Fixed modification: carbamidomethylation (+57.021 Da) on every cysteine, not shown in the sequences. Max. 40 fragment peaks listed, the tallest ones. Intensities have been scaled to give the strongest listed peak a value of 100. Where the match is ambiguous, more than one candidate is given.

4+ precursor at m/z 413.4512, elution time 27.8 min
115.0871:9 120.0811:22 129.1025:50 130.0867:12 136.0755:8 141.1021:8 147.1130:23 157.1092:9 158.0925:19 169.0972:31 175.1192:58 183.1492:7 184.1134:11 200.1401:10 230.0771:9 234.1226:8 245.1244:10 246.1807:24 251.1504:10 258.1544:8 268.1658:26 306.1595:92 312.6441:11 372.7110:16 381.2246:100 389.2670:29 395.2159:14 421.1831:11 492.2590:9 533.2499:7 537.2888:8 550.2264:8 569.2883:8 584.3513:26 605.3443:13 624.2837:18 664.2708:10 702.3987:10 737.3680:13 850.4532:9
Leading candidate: RTHNDIIHNEN(deam)MR (0.99)
Modifications: deamidation on N11; Calculated mass: 1649.7692 Da; Backbone bonds with an ion: 10 of 12; From protein: Ezrin (EZR, P15311); Residues: 547-559; Species: Homo sapiens
Matched peaks: y1-H2O (157.1092); y1-NH3 (158.0925); y1 (175.1192); b2 (258.1544); y2 (306.1595); b5 2+ (312.6441); b3 (395.2159); y3 (421.1831); y4 (550.2264); b5 (624.2837); y5 (664.2708); b6 (737.3680); b7 (850.4532)

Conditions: The sample derives from Homo sapiens. Experimental condition: material: cell line; strain: OVCAR5. For digestion, trypsin was used. Which fragmentation method? HCD.